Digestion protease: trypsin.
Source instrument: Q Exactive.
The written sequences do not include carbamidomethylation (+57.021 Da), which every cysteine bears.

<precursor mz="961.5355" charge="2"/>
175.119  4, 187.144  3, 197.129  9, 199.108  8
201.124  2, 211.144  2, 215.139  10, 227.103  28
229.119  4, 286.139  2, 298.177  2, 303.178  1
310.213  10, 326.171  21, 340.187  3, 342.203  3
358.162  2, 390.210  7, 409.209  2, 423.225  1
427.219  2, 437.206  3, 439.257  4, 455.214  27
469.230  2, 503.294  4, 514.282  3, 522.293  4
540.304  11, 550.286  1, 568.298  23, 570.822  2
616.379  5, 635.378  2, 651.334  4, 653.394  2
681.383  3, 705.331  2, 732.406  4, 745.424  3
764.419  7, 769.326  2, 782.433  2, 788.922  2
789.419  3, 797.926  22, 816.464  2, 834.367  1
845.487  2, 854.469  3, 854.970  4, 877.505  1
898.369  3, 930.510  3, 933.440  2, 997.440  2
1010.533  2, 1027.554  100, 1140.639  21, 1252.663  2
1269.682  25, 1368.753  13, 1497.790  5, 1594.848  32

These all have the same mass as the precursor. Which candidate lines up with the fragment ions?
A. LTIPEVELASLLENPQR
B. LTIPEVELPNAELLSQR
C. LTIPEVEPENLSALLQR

Choice B (LTIPEVELPNAELLSQR).

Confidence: firm
Fragment ions:
- y1, 175.12
- y2, 303.18
- y3, 390.21
- y4, 503.29
- y5, 616.38
- y6, 745.42
- y7, 816.46
- y8, 930.51
- y9, 1027.55
- y9(2+), 514.28
- y10, 1140.64
- y10(2+), 570.82
- y11, 1269.68
- y12, 1368.75
- y13, 1497.79
- y14, 1594.85
- y14(2+), 797.93
- y15(2+), 854.47
- b2, 215.14
- b6, 653.39
- b7, 782.43
- y9-NH3, 1010.53
- y11-NH3, 1252.66
- y14-H2O(2+), 788.92
- y14-NH3(2+), 789.42
- b2-H2O, 197.13
- b3-H2O, 310.21
- b6-H2O, 635.38
- b7-H2O, 764.42
- b8-H2O, 877.51
- a2, 187.14
- internal PE-CO, 199.11
- internal LS, 201.12
- internal IP, 211.14
- internal PE, 227.10
- internal EV, 229.12
- internal PEV, 326.17
- internal IPE, 340.19
- internal VEL, 342.20
- internal EVE, 358.16
- internal IPEV, 439.26
- internal PEVE, 455.21
- internal PEVEL, 568.30
- y15(2+) 13C, 854.97